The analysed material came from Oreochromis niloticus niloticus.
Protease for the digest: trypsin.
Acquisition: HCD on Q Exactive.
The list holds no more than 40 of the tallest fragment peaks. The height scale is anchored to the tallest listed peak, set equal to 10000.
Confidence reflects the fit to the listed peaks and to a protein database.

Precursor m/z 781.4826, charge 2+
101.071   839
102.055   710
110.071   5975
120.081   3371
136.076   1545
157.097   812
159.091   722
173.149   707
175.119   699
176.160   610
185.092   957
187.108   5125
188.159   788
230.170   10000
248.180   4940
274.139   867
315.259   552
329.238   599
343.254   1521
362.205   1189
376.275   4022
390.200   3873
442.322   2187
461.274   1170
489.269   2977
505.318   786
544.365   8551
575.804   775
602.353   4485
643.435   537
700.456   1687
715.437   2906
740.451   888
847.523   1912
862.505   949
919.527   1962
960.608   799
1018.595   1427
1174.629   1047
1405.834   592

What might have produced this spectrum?
[TMT6plex]-C[Carbamidomethyl]VLIFGVPAK[TMT6plex]
Certainty: 0.99
Close rivals: -

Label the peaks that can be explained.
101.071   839 [none]
102.055   710 [none]
110.071   5975 [none]
120.081   3371 [immonium F]
136.076   1545 [none]
157.097   812 [int. GV]
159.091   722 [none]
173.149   707 [none]
175.119   699 [none]
176.160   610 [none]
185.092   957 [none]
187.108   5125 [none]
188.159   788 [none]
230.170   10000 [cleaved tag]
248.180   4940 [none]
274.139   867 [none]
315.259   552 [none]
329.238   599 [none]
343.254   1521 [none]
362.205   1189 [a1]
376.275   4022 [y1]
390.200   3873 [b1]
442.322   2187 [none]
461.274   1170 [a2]
489.269   2977 [b2]
505.318   786 [none]
544.365   8551 [y3]
575.804   775 [none]
602.353   4485 [b3]
643.435   537 [y4]
700.456   1687 [y5]
715.437   2906 [b4]
740.451   888 [none]
847.523   1912 [y6]
862.505   949 [b5]
919.527   1962 [b6]
960.608   799 [y7]
1018.595   1427 [b7]
1174.629   1047 [none]
1405.834   592 [none]

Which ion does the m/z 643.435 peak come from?
You are looking at y4 at m/z 643.435, which corresponds to the last 4 residues (VPAK), charge 1+.

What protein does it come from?
Multifunctional fusion protein (LOC100699899, I3K4Z7), residues 77 to 86.

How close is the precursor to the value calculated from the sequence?
From the calculated m/z, 781.4807, an error of +2.5 ppm follows.